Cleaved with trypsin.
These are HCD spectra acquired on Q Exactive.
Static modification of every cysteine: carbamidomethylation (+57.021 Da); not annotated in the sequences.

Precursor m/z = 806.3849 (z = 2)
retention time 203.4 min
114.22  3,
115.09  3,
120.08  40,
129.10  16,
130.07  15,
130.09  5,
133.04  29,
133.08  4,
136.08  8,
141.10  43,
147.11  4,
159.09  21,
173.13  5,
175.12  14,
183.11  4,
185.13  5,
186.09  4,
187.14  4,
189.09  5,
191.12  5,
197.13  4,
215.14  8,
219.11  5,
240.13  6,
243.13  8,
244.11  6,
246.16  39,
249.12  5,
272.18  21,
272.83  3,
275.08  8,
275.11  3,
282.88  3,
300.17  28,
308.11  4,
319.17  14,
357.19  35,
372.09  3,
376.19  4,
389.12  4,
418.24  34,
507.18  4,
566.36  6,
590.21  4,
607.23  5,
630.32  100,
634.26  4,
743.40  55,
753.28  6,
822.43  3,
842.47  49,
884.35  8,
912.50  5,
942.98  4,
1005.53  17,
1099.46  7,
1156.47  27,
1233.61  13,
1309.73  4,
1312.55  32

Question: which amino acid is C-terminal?
Arginine (R)

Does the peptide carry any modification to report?
None to report.

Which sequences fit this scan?
- AFCNNYVLPDVSGR | 0.99

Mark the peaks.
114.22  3 [?],
115.09  3 [?],
120.08  40 [imm(F)],
129.10  16 [?],
130.07  15 [?],
130.09  5 [?],
133.04  29 [imm(C(cam))],
133.08  4 [?],
136.08  8 [imm(Y)],
141.10  43 [?],
147.11  4 [?],
159.09  21 [?],
173.13  5 [?],
175.12  14 [y1],
183.11  4 [?],
185.13  5 [?],
186.09  4 [?],
187.14  4 [?],
189.09  5 [?],
191.12  5 [a2],
197.13  4 [?],
215.14  8 [?],
219.11  5 [b2],
240.13  6 [?],
243.13  8 [?],
244.11  6 [?],
246.16  39 [?],
249.12  5 [?],
272.18  21 [?],
272.83  3 [?],
275.08  8 [int. CN],
275.11  3 [?],
282.88  3 [?],
300.17  28 [?],
308.11  4 [int. FC],
319.17  14 [y3],
357.19  35 [?],
372.09  3 [?],
376.19  4 [?],
389.12  4 [int. CNN],
418.24  34 [y4],
507.18  4 [?],
566.36  6 [?],
590.21  4 [b5-NH3],
607.23  5 [b5],
630.32  100 [y6],
634.26  4 [?],
743.40  55 [y7],
753.28  6 [b6-NH3],
822.43  3 [?],
842.47  49 [y8],
884.35  8 [?],
912.50  5 [?],
942.98  4 [?],
1005.53  17 [y9],
1099.46  7 [?],
1156.47  27 [?],
1233.61  13 [y11],
1309.73  4 [?],
1312.55  32 [?]

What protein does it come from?
Pyroglutamyl-peptidase I (TRIADDRAFT_63763, B3RSD2, Trichoplax adhaerens), residues 87 to 100.

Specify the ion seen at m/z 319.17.
At m/z 319.17 the ion is y3, which denotes the last 3 residues (SGR), charge 1+.

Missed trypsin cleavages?
There are none.